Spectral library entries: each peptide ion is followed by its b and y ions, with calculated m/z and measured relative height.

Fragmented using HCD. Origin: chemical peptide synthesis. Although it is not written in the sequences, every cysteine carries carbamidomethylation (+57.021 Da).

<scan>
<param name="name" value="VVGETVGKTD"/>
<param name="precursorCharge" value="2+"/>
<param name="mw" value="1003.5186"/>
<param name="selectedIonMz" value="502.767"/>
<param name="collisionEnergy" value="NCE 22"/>
<mz_array>134.045 199.144 235.092 256.166 363.187 385.208 403.698 420.209 436.248 453.232 486.256 519.277 585.324 620.325 642.346 749.368 770.441 806.389 871.488 905.457</mz_array>
<intensity_array>2 49 7 4 2 9 1 14 4 5 4 9 5 20 1 4 5 100 3 8</intensity_array>
<annotation>"y(1)" "b(2)" "y(2)" "b(3)" "y(3)" "b(4)" "y(8)^2" "y(4)" "b(9)^2" "y(9)^2" "b(5)" "y(5)" "b(6)" "y(6)" "b(7)" "y(7)" "b(8)" "y(8)" "b(9)" "y(9)"</annotation>
</scan>

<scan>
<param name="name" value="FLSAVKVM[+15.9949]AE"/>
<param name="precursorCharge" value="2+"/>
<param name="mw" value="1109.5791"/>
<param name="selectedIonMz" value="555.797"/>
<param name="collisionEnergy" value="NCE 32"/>
<mz_array>148.060 219.098 261.160 348.192 366.133 419.229 465.201 518.297 593.296 692.365 745.461 763.402 850.434 892.496 963.533</mz_array>
<intensity_array>14 9 38 7 7 2 6 2 31 25 3 19 100 2 10</intensity_array>
<annotation>"y(1)" "y(2)" "b(2)" "b(3)" "y(3)" "b(4)" "y(4)" "b(5)" "y(5)" "y(6)" "b(7)" "y(7)" "y(8)" "b(8)" "b(9)"</annotation>
</scan>

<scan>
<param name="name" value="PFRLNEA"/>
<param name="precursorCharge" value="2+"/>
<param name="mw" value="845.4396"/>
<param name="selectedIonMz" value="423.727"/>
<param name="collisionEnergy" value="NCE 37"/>
<mz_array>245.128 257.660 314.682 379.203 401.230 514.314 602.326 628.357 749.394 757.399</mz_array>
<intensity_array>4 7 14 4 23 12 24 38 100 7</intensity_array>
<annotation>"b(2)" "b(4)^2" "b(5)^2" "b(6)^2" "b(3)" "b(4)" "y(5)" "b(5)" "y(6)" "b(6)"</annotation>
</scan>

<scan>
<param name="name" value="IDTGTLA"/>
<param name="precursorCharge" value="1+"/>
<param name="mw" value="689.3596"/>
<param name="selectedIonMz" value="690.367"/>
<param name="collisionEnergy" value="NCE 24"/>
<mz_array>229.118 304.187 361.208 387.187 462.256 488.235 577.283 601.319</mz_array>
<intensity_array>6 6 7 4 37 64 5 100</intensity_array>
<annotation>"b(2)" "y(3)" "y(4)" "b(4)" "y(5)" "b(5)" "y(6)" "b(6)"</annotation>
</scan>

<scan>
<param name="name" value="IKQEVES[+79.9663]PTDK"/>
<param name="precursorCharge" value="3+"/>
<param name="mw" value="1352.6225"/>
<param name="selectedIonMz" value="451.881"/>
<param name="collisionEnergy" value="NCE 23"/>
<mz_array>147.113 230.624 242.186 250.147 262.140 299.682 364.203 378.644 428.178 460.240 499.287 556.729 598.356 620.776 627.239 727.398 756.281</mz_array>
<intensity_array>6 12 8 4 3 15 9 20 11 26 12 8 15 100 18 4 20</intensity_array>
<annotation>"y(1)" "y(4)^2" "b(2)" "b(4)^2" "y(2)" "b(5)^2" "b(6)^2" "y(6)^2" "y(7)^2" "y(4)" "b(4)" "y(9)^2" "b(5)" "y(10)^2" "y(5)" "b(6)" "y(6)"</annotation>
</scan>

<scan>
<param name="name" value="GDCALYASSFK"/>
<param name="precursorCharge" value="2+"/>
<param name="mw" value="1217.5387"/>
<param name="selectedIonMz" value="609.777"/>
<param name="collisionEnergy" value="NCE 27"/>
<mz_array>147.113 173.056 294.181 333.086 381.213 404.123 468.245 517.208 523.752 539.282 680.271 702.346 751.308 815.430 886.467 1046.498</mz_array>
<intensity_array>5 9 6 34 10 22 23 16 27 41 4 100 2 70 45 10</intensity_array>
<annotation>"y(1)" "b(2)" "y(2)" "b(3)" "y(3)" "b(4)" "y(4)" "b(5)" "y(9)^2" "y(5)" "b(6)" "y(6)" "b(7)" "y(7)" "y(8)" "y(9)"</annotation>
</scan>

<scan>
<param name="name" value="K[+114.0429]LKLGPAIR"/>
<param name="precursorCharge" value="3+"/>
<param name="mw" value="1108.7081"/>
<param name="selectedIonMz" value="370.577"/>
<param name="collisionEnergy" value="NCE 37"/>
<mz_array>175.119 228.650 242.666 257.161 288.203 299.208 356.229 359.240 377.750 434.292 456.293 484.324 513.314 597.408 626.398 754.493 867.577</mz_array>
<intensity_array>52 40 2 5 26 17 6 85 10 2 58 6 100 11 77 25 11</intensity_array>
<annotation>"y(1)" "y(4)^2" "b(3)^2" "y(5)^2" "y(2)" "b(4)^2" "b(2)" "y(3)" "y(7)^2" "y(8)^2" "y(4)" "b(3)" "y(5)" "b(4)" "y(6)" "y(7)" "y(8)"</annotation>
</scan>

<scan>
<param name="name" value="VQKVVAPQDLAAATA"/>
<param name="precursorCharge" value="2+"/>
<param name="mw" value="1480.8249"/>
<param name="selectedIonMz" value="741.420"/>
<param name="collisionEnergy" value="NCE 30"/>
<mz_array>191.103 228.134 262.140 356.229 404.214 455.298 483.274 517.298 539.816 554.366 575.335 610.854 625.403 646.372 850.515 857.436 928.473 965.541 1078.625 1149.663 1220.700 1254.705 1291.737</mz_array>
<intensity_array>97 60 16 24 5 52 49 7 36 52 49 31 100 8 8 40 16 21 13 21 18 5 22</intensity_array>
<annotation>"y(2)" "b(2)" "y(3)" "b(3)" "y(5)" "b(4)" "b(9)^2" "y(6)" "b(10)^2" "b(5)" "b(11)^2" "b(12)^2" "b(6)" "b(13)^2" "b(8)" "y(9)" "y(10)" "b(9)" "b(10)" "b(11)" "b(12)" "y(13)" "b(13)"</annotation>
</scan>

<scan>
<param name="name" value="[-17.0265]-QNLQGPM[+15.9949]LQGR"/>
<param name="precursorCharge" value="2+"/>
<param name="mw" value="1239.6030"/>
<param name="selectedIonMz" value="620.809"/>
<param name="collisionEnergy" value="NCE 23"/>
<mz_array>175.119 226.082 232.140 339.166 359.189 360.199 387.700 451.729 467.225 473.283 508.271 524.246 620.318 717.371 768.334 774.393 881.419 902.451</mz_array>
<intensity_array>3 1 27 31 5 18 4 30 18 10 9 18 65 32 6 100 3 8</intensity_array>
<annotation>"y(1)" "b(2)" "y(2)" "b(3)" "y(6)^2" "y(3)" "y(7)^2" "y(8)^2" "b(4)" "y(4)" "y(9)^2" "b(5)" "y(5)" "y(6)" "b(7)" "y(7)" "b(8)" "y(8)"</annotation>
</scan>

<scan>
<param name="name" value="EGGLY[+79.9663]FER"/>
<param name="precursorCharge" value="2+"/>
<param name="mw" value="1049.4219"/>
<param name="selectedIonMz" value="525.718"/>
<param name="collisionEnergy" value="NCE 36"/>
<mz_array>175.119 187.071 244.093 304.162 404.175 432.686 451.230 694.260 807.344 864.365 921.387</mz_array>
<intensity_array>23 2 3 12 18 5 44 100 9 9 6</intensity_array>
<annotation>"y(1)" "b(2)" "b(3)" "y(2)" "y(5)^2" "y(6)^2" "y(3)" "y(4)" "y(5)" "y(6)" "y(7)"</annotation>
</scan>

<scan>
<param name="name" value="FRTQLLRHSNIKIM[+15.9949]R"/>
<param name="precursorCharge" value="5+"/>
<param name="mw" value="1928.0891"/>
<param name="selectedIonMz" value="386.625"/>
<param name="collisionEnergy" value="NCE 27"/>
<mz_array>152.592 175.119 218.123 267.145 282.170 293.169 304.177 322.154 338.712 338.855 351.542 380.553 390.889 395.734 405.224 418.567 428.584 435.238 439.250 458.280 466.278 507.779 508.965 526.809 533.283 542.647 563.333 627.347 646.367 676.417</mz_array>
<intensity_array>5 18 5 9 19 7 30 16 21 4 10 4 16 19 18 6 100 43 24 29 72 8 6 21 47 5 25 11 7 3</intensity_array>
<annotation>"b(2)^2" "y(1)" "y(3)^2" "b(4)^2" "y(4)^2" "y(7)^3" "b(2)" "y(2)" "y(5)^2" "y(8)^3" "b(8)^3" "b(9)^3" "y(9)^3" "y(6)^2" "b(3)" "b(10)^3" "y(10)^3" "y(3)" "y(7)^2" "b(7)^2" "y(11)^3" "y(8)^2" "y(12)^3" "b(8)^2" "b(4)" "y(13)^3" "y(4)" "b(10)^2" "b(5)" "y(5)"</annotation>
</scan>

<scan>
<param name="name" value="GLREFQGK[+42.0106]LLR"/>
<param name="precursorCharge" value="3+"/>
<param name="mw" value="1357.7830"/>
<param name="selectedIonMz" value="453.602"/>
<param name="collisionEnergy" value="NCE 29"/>
<mz_array>171.113 175.119 201.147 286.200 288.203 302.166 314.711 327.214 366.195 401.287 456.257 479.759 571.393 594.846 603.325 628.414 731.383 756.473 788.405 958.510</mz_array>
<intensity_array>3 26 3 7 36 9 4 7 2 86 13 1 20 18 23 100 12 6 31 5</intensity_array>
<annotation>"b(2)" "y(1)" "y(3)^2" "y(4)^2" "y(2)" "b(5)^2" "y(5)^2" "b(3)" "b(6)^2" "y(3)" "b(4)" "b(8)^2" "y(4)" "y(9)^2" "b(5)" "y(5)" "b(6)" "y(6)" "b(7)" "b(8)"</annotation>
</scan>

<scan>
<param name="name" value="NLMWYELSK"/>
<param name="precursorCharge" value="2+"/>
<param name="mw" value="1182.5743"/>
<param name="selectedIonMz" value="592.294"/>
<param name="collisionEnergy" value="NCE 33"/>
<mz_array>147.113 228.134 234.145 347.229 359.175 476.271 639.335 825.414 956.455</mz_array>
<intensity_array>16 62 27 36 31 33 60 100 99</intensity_array>
<annotation>"y(1)" "b(2)" "y(2)" "y(3)" "b(3)" "y(4)" "y(5)" "y(6)" "y(7)"</annotation>
</scan>